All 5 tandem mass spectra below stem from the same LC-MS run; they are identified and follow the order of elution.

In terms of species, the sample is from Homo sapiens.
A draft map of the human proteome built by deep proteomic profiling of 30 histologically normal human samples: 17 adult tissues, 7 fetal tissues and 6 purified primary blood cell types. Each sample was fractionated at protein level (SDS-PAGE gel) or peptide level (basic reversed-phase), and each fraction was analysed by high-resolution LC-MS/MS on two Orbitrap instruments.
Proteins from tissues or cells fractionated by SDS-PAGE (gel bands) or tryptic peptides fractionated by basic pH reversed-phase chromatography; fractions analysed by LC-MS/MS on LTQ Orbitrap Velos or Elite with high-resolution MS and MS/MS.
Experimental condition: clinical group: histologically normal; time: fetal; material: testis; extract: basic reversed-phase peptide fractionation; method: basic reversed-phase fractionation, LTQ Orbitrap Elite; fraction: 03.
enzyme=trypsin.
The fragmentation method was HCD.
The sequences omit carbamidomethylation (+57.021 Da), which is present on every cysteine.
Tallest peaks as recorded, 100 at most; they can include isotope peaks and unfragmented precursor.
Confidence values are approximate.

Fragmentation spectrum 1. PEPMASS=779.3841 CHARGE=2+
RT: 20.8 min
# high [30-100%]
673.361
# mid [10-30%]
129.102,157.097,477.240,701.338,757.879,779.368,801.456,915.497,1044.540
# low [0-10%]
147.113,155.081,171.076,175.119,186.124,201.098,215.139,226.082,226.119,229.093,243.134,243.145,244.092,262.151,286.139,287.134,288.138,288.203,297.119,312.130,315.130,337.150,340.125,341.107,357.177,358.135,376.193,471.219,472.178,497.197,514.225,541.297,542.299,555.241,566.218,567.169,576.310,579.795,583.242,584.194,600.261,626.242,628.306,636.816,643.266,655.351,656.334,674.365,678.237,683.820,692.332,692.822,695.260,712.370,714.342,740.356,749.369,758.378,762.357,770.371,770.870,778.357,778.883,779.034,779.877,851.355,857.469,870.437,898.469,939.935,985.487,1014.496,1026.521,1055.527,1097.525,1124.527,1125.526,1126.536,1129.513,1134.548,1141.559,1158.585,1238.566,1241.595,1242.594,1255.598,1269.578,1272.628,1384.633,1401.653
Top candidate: [+43.0058]-LENNENKPVTNSR 99%
Explained intensity: 67%; Species: Homo sapiens; Neutral mass: 1556.754 Da
Peak annotations: 129.102 = a1; 157.097 = b1; 175.119 = y1; 201.098 = int NN-28; 226.082 = int EN-18; 229.093 = int NN; 243.145 = int NK; 244.092 = int EN; 262.151 = y2; 286.139 = b2; 340.125 = int ENN-18; 358.135 = int ENN; 376.193 = y3; 472.178 = int NNEN; 477.240 = y4; 497.197 = b4-17; 514.225 = b4; 576.310 = y5; 579.795 = y10^2; 626.242 = b5-17; 628.306 = y11-17^2; 636.816 = y11^2; 643.266 = b5; 655.351 = y6-18; 656.334 = y6-17; 673.361 = y6; 674.365 = y6+i; 683.820 = b12-17^2; 692.332 = b12^2; 692.822 = y12-17^2; 701.338 = y12^2; 770.371 = prec-18^2; 770.870 = prec-17^2; 801.456 = y7; 898.469 = y8-17; 915.497 = y8; 1026.521 = y9-18; 1044.540 = y9; 1141.559 = y10-17; 1158.585 = y10; 1255.598 = y11-17; 1272.628 = y11; 1384.633 = y12-17

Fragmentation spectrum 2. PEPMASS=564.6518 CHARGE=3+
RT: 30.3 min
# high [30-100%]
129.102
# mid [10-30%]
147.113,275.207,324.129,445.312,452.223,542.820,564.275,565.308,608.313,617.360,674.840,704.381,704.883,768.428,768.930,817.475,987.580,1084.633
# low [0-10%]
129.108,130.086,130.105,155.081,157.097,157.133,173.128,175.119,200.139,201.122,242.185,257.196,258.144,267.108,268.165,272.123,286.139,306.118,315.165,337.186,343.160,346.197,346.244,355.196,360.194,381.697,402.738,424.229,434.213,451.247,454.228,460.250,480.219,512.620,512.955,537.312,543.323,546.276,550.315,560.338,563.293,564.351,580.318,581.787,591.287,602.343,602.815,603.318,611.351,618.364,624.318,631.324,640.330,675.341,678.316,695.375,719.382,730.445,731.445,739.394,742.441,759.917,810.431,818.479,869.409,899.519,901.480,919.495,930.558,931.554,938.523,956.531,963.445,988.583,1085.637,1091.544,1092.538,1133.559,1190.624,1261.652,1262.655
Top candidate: [+43.0058]-IKGEHPGLSIGDVAKK 99%
Explained intensity: 73%; Neutral mass: 1690.934 Da
Peak annotations: 129.102 = a1; 130.086 = y1-17; 130.105 = a1+i; 147.113 = y1; 155.081 = int PG; 157.097 = b1; 173.128 = int LS-28; 200.139 = int AK; 201.122 = int LS; 257.196 = a2; 258.144 = int GLS; 267.108 = int EH; 268.165 = b2-17; 272.123 = int GDV; 275.207 = y2; 286.139 = int IGD; 306.118 = int GEH-18; 315.165 = int KGE; 324.129 = int GEH; 343.160 = int GDVA; 346.244 = y3; 355.196 = int PGLS; 381.697 = b7^2; 445.312 = y4; 452.223 = int KGEH; 454.228 = b4-17; 512.620 = y15^3; 512.955 = y15^3+i; 542.820 = y11^2; 543.323 = y11^2+i; 560.338 = y5; 580.318 = a5; 591.287 = b5-17; 602.343 = y12-18^2; 608.313 = b5; 611.351 = y12^2; 617.360 = y6; 618.364 = y6+i; 624.318 = b12^2; 695.375 = y14-18^2; 704.381 = y14^2; 704.883 = y14^2+i; 730.445 = y7; 731.445 = y7+i; 759.917 = y15-17^2; 768.428 = y15^2; 768.930 = y15^2+i; 817.475 = y8; 818.479 = y8+i; 930.558 = y9; 931.554 = y9+i; 987.580 = y10; 988.583 = y10+i; 1084.633 = y11; 1085.637 = y11+i

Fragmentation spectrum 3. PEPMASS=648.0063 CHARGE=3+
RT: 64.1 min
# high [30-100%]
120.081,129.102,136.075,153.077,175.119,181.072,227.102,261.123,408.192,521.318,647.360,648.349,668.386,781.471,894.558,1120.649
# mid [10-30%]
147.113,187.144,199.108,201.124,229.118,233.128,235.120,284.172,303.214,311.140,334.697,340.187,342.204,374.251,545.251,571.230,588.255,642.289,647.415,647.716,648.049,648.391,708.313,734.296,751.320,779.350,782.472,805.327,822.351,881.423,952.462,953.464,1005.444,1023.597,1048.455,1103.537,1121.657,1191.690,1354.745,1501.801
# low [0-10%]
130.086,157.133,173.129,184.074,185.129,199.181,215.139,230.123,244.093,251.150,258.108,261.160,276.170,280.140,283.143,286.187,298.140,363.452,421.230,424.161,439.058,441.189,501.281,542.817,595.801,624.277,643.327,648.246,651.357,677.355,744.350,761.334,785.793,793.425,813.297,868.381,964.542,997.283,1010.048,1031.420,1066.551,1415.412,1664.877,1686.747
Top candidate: [+43.0058]-HPYFYAPELLFFAKR 99%
Explained intensity: 54%; Species: Homo sapiens; Neutral mass: 1940.997 Da
Peak annotations: 120.081 = immonium F; 136.075 = immonium Y; 153.077 = a1; 175.119 = y1; 181.072 = b1; 199.108 = int PE-28; 227.102 = int PE; 233.128 = int PY-28; 261.123 = int PY; 261.160 = y4^2; 283.143 = int YF-28; 286.187 = y2-17; 298.140 = int APE; 303.214 = y2; 311.140 = int YF; 334.697 = y5^2; 340.187 = int PEL; 374.251 = y3; 408.192 = int PYF; 441.189 = b3; 501.281 = y12^3; 521.318 = y4; 588.255 = b4; 642.289 = int PYFYA; 651.357 = y5-17; 668.386 = y5; 751.320 = b5; 781.471 = y6; 782.472 = y6+i; 822.351 = b6; 894.558 = y7; 1023.597 = y8; 1048.455 = b8; 1120.649 = y9; 1121.657 = y9+i; 1191.690 = y10; 1354.745 = y11; 1664.877 = y13

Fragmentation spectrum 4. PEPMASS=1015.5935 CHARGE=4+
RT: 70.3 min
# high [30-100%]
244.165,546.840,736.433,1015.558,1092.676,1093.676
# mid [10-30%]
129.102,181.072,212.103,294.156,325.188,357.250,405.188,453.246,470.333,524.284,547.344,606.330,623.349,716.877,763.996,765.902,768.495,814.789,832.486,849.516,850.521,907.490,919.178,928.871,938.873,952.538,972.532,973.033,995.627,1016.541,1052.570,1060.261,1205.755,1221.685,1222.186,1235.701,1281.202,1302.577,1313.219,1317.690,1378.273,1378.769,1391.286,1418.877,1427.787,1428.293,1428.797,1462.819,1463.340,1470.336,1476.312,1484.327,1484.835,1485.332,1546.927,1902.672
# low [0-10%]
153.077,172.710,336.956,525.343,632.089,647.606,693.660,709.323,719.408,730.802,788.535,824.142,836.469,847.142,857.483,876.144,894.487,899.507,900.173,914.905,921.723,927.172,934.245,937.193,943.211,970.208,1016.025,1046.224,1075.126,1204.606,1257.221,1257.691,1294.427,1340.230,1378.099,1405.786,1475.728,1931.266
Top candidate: [+43.0058]-HLQLAIRNDEELNKLLGKVTIAQGGVLPNIQAVLLPK 99%
Explained intensity: 56%; Neutral mass: 4058.345 Da
Peak annotations: 129.102 = y1-18; 153.077 = a1; 181.072 = b1; 212.103 = int PN; 244.165 = y2; 294.156 = b2; 325.188 = int LPN; 357.250 = y3; 405.188 = b3-17; 453.246 = int PNIQ; 470.333 = y4; 524.284 = int PNIQA; 546.840 = y10^2; 547.344 = y10^2+i; 606.330 = b5; 623.349 = int PNIQAV; 719.408 = b6; 768.495 = y7; 814.789 = b21^3; 900.173 = b24^3; 907.490 = b15-17^2; 919.178 = b25^3; 972.532 = b16^2; 973.033 = b16^2+i; 995.627 = y9; 1060.261 = b29^3; 1092.676 = y10; 1093.676 = y10+i; 1205.755 = y11; 1221.685 = b21^2; 1222.186 = b21^2+i; 1257.221 = b22^2; 1378.273 = b25^2; 1378.769 = b25^2+i; 1418.877 = y14; 1427.787 = b26^2; 1428.293 = b26^2+i; 1428.797 = b26^2+2i; 1475.728 = b12; 1484.327 = b27^2; 1484.835 = b27^2+i; 1485.332 = b27^2+2i; 1546.927 = y15

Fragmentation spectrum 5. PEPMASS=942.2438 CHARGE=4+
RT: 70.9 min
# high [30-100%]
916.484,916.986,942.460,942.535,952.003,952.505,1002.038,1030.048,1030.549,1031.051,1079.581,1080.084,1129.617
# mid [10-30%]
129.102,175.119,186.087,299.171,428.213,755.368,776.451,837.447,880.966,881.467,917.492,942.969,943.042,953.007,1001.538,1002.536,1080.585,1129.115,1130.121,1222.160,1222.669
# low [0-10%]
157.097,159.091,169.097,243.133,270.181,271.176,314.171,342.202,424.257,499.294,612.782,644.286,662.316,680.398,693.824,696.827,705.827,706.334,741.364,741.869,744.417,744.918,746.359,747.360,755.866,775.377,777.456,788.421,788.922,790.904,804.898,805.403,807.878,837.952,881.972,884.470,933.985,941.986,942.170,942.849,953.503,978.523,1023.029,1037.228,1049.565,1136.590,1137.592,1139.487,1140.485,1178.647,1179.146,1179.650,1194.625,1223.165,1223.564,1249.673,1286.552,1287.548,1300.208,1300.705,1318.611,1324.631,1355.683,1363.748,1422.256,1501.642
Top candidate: [+43.0058]-AALEACHKGWGVSVVVGVAASGEEIATRPFQLVTGR 99%
Explained intensity: 73%; Species: Homo sapiens; Neutral mass: 3764.946 Da
Peak annotations: 129.102 = int GV-28; 157.097 = int GV; 159.091 = immonium W; 175.119 = y1; 186.087 = b2; 243.133 = int LE; 271.176 = a3; 299.171 = b3; 314.171 = int ALE; 428.213 = b4; 612.782 = b11^2; 662.316 = b12^2; 696.827 = b13-18^2; 705.827 = b13^2; 706.334 = b13^2+i; 744.417 = y13^2; 744.918 = y13^2+i; 746.359 = b14-18^2; 755.368 = b14^2; 755.866 = b14^2+i; 804.898 = b15^2; 805.403 = b15^2+i; 837.447 = y15^2; 837.952 = y15^2+i; 880.966 = y16^2; 881.467 = y16^2+i; 881.972 = y16^2+2i; 916.484 = y17^2; 916.986 = y17^2+i; 917.492 = y17^2+2i; 952.003 = y18^2; 952.505 = y18^2+i; 953.007 = y18^2+2i; 953.503 = y18^2+3i; 1001.538 = y19^2; 1002.038 = y19^2+i; 1002.536 = y19^2+2i; 1030.048 = y20^2; 1030.549 = y20^2+i; 1031.051 = y20^2+2i; 1079.581 = y21^2; 1080.084 = y21^2+i; 1080.585 = y21^2+2i; 1129.115 = y22^2; 1129.617 = y22^2+i; 1130.121 = y22^2+2i; 1178.647 = y23^2; 1179.146 = y23^2+i; 1179.650 = y23^2+2i; 1222.160 = y24^2; 1222.669 = y24^2+i; 1223.165 = y24^2+2i; 1300.208 = y26^2; 1300.705 = y26^2+i